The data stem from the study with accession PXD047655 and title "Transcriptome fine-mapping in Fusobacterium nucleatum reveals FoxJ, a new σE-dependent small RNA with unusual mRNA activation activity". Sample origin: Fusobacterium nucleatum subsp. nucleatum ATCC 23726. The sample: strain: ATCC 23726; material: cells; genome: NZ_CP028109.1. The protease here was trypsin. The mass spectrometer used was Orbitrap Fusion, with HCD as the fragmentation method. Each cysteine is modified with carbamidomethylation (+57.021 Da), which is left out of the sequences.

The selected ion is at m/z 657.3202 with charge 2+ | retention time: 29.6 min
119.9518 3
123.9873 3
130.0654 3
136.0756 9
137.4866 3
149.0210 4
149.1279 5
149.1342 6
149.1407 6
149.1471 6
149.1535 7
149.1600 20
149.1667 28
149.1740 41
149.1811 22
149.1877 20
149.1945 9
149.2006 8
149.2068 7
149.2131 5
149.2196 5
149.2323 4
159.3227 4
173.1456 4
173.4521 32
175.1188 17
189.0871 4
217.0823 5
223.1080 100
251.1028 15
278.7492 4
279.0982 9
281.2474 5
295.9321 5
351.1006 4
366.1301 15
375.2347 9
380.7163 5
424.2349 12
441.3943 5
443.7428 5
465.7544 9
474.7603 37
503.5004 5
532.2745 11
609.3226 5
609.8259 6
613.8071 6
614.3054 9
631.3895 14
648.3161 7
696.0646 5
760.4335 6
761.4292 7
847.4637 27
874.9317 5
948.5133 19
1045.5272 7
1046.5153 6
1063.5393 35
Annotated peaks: 175.1188 -> y1; 760.4335 -> y6; 380.7163 -> y6^2; 847.4637 -> y7; 424.2349 -> y7^2; 948.5133 -> y8; 474.7603 -> y8^2; 1063.5393 -> y9; 532.2745 -> y9^2; 251.1028 -> b2; 366.1301 -> b3; 465.7544 -> y8-18^2; 1045.5272 -> y9-18; 1046.5153 -> y9-17; 223.1080 -> a2; 648.3161 -> parent-18^2; 217.0823 -> int(DT); 136.0756 -> immonium Y
Match: YSDTSTIEELR
Estimated probability: 0.80
Neutral mass: 1312.626 Da